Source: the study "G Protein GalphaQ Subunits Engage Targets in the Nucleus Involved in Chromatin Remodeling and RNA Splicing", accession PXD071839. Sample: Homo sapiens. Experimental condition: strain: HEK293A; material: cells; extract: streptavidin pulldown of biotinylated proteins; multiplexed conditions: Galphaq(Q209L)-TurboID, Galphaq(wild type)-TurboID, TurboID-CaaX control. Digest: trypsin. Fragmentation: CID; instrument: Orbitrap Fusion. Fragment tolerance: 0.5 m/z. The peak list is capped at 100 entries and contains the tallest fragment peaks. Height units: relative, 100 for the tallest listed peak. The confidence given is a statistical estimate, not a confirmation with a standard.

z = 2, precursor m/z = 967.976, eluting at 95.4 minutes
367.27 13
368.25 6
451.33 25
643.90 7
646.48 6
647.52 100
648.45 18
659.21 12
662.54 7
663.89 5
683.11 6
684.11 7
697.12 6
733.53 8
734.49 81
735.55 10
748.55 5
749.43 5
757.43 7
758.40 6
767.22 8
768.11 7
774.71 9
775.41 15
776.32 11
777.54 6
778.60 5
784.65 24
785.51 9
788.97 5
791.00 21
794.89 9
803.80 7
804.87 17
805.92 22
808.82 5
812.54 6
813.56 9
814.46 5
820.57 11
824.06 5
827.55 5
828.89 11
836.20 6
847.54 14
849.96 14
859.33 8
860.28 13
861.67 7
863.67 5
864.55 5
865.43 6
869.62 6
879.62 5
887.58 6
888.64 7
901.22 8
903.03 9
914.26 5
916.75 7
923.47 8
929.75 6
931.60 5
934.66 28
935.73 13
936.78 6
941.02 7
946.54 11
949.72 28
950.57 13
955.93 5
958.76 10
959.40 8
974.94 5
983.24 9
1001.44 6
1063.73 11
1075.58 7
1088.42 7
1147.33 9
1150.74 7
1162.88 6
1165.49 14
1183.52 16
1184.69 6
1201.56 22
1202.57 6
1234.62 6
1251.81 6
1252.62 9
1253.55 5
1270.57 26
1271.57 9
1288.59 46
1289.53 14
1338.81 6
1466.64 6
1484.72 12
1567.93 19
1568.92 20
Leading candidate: DYTGC[+57.0215]STSESLSPVK[+304.2071] (confidence 99%)
Formula: C75[13C]7H132N18[15N]2O31S; Backbone bonds with an ion: 10 of 14; Organism: Homo sapiens; Precursor neutral mass: 1933.937 Da; Order not fixed by the main ion series: D1-Y2, T3-C5, P13-V14
Interpreted peaks:
647.52  y3
734.49  y4
1288.59  b12
934.66  y6
1270.57  b12-H2O
451.33  y1
1201.56  b11
648.45  y3 13C
1183.52  b11-H2O
847.54  y5
1289.53  b12 13C
935.73  y6 13C
1484.72  b14
828.89  y13++
1063.73  y7
735.55  y4 13C
1271.57  b12-H2O 13C
1088.42  b10
1150.74  y8
1466.64  b14-H2O
1202.57  b11 13C
1184.69  b11-H2O 13C
1338.81  y10
1001.44  b9
1251.81  y9